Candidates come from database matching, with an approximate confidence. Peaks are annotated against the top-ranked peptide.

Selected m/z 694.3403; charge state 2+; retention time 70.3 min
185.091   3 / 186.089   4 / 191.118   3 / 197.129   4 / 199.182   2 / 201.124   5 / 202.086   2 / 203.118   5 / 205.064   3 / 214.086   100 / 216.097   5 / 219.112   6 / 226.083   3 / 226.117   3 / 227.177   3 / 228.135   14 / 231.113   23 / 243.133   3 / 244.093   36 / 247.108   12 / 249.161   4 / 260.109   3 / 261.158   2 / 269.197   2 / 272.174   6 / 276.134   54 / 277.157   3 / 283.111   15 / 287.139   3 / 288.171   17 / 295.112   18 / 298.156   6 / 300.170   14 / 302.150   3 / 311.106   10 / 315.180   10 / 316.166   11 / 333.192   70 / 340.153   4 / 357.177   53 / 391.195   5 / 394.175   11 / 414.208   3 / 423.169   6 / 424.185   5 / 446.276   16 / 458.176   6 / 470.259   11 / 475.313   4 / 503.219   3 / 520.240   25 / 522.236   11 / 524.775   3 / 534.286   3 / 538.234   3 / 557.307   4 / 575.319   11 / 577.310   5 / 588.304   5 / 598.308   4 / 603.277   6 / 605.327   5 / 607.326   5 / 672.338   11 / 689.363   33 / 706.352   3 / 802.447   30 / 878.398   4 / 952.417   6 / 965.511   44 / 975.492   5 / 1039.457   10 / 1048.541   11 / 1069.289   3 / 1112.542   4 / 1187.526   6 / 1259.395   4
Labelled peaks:
mz,ion
333.192,y2
446.276,y3
575.319,y4
689.363,y5
802.447,y6
965.511,y7
1112.542,y8
276.134,b3
423.169,b4
315.180,y2-H2O
316.166,y2-NH3
557.307,y4-H2O
672.338,y5-NH3
1048.541,y8-CH4SO
522.236,b5-CH4SO
878.398,b8-CH4SO
357.177,int. LNE
391.195,int. YLN
458.176,int. FM(ox)Y
470.259,int. LNEL
520.240,int. YLNE
538.234,int. M(ox)YLN
Top candidate: GAFM(ox)YLNELWK [very strong]
Monoisotopic mass: 1386.6642 Da; Error: +1.3 ppm; Intensity explained: 49%; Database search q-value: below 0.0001; From protein: Ribosomal protein L15 (LMXM_29_3650, E9B1D9); Location: 2-12; Species: Leishmania mexicana; Measured neutral mass: 1386.666 Da; Order not shown by the fragments: G1-F3, W10-K11

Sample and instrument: Organism: Leishmania mexicana MHOM/GT/2001/U1103. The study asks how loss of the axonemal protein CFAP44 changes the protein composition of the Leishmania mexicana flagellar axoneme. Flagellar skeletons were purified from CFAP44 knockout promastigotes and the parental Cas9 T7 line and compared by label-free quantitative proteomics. Proteins were digested with trypsin. Acquisition details: instrument Q Exactive, fragmentation HCD.